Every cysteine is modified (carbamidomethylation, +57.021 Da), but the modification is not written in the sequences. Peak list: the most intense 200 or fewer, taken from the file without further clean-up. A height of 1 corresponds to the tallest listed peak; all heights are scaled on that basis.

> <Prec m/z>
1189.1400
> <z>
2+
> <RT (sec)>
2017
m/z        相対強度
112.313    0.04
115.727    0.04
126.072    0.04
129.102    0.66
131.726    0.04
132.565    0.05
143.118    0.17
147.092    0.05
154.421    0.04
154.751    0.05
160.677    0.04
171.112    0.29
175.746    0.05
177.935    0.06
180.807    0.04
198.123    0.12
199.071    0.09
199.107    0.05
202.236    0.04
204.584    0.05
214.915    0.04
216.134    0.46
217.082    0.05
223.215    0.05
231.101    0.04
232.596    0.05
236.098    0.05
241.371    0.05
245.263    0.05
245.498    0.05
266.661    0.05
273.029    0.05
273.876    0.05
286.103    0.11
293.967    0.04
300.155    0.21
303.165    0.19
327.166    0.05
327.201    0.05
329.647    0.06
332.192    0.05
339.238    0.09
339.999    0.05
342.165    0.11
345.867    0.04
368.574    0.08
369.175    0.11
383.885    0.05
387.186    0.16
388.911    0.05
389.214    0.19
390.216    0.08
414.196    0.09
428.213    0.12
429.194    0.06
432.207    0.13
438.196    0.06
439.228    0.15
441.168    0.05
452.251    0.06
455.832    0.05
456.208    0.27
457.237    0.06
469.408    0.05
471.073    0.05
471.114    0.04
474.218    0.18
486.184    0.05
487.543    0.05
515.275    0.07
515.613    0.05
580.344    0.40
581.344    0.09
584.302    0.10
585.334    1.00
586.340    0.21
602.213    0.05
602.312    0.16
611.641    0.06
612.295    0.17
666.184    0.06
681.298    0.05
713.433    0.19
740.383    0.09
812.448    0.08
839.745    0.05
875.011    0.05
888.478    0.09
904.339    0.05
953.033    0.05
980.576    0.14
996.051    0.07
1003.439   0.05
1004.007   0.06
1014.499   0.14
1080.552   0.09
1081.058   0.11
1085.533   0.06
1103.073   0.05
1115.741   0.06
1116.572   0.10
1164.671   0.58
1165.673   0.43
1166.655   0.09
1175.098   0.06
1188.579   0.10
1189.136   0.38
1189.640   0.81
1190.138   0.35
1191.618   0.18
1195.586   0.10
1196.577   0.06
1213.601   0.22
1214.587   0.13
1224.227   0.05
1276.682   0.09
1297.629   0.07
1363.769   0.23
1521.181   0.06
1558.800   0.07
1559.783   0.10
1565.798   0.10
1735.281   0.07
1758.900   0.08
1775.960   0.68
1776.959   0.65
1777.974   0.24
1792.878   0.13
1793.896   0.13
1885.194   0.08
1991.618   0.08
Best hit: AVESSKPLSN(+0.98)AQPSGPLKPVGNAK
Estimated probability: 0.99
Modifications: deamidation on N10
Formula: C103H173N29O35
Protein match: Myosin light chain kinase, smooth muscle (MYLK, Q15746)
Residues: 1007-1030
Protein's organism: Homo sapiens
Order not shown by the fragments: A1-V2, P7-L8, S9-N10, A11-Q12, P13-L17, P19-V20, N22-K24
Marked peaks:
y1-H2O: 129.102
a2: 143.118
b2: 171.112
internal SK-H2O: 198.123
internal ES-H2O: 199.071
internal SK: 216.134
internal ES: 217.082
b3: 300.155
internal SSK: 303.165
y3: 332.192
internal KPL: 339.238
b4-H2O: 369.175
b4: 387.186
y4: 389.214
y4 isotope: 390.216
internal ESSK: 432.207
internal PVGNA: 439.228
internal PSGPL: 452.251
b5-H2O: 456.208
b5: 474.218
internal PSGPLK: 580.344
internal PSGPLK isotope: 581.344
b6-H2O: 584.302
y6: 585.334
y6 isotope: 586.340
b6: 602.312
internal PLSN(+0.98)AQ: 612.295
y7: 713.433
b8: 812.448
y18^2: 888.478
y20^2: 996.051
b10: 1014.499
y12: 1164.671
y12 isotope: 1165.673
precursor^2: 1189.136
precursor^2 isotope: 1189.640
precursor^2 2nd isotope: 1190.138
b12-H2O: 1195.586
b12: 1213.601
y14: 1363.769
y18: 1775.960
y18 isotope: 1776.959
y18 2nd isotope: 1777.974

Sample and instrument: Sample origin: Homo sapiens. Conditions of this sample: clinical group: histologically normal; time: adult; material: prostate; extract: basic reversed-phase peptide fractionation; method: basic reversed-phase fractionation, LTQ Orbitrap Elite; fraction: 04. Proteins were subjected to digestion with trypsin. Fragmented using HCD.